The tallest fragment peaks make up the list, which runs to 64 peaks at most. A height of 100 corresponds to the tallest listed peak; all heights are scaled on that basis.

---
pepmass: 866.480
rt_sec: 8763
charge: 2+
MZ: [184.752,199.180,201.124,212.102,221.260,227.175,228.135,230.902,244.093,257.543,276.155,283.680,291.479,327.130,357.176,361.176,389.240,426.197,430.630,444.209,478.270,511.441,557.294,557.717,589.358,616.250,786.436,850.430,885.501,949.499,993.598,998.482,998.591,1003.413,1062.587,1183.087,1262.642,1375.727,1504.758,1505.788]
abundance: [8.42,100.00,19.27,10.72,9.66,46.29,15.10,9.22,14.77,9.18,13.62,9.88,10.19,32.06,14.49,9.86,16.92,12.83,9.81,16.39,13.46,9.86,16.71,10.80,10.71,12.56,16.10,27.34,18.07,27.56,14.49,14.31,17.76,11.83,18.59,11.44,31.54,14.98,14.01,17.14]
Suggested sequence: LIAGDSLLVM[Oxidation]NSLLEK, probability 99%
Modified residues: oxidation on M10 | Molecular formula: C76H134N18O25S | Calculated mass: 1730.9488 Da | Share of listed intensity explained: 55% | Cleavages seen: 8 of 15 | Neutral mass: 1730.945 Da | Stretches of unproven order: A3-S6, M10-N11, S12-L13, E15-K16
Assignments: 199.180: a2, 201.124: internal SL, 227.175: b2, 244.093: internal AGD, 276.155: y2, 357.176: internal IAGD, 389.240: y3, 557.294: b6, 589.358: y5, 786.436: y7-CH4SO, 850.430: y7, 885.501: y8-CH4SO, 949.499: y8, 998.591: y9-CH4SO, 1062.587: y9, 1505.788: y14

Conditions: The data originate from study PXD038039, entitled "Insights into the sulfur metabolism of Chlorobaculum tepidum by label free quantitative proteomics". The material is from Chlorobaculum tepidum TLS. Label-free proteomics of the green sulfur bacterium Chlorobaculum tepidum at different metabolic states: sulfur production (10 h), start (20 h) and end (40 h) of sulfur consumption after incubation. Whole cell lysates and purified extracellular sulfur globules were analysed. Experimental condition: material: whole cell lysate; time: 40 hours post incubation. Digestion: trypsin. These are HCD spectra.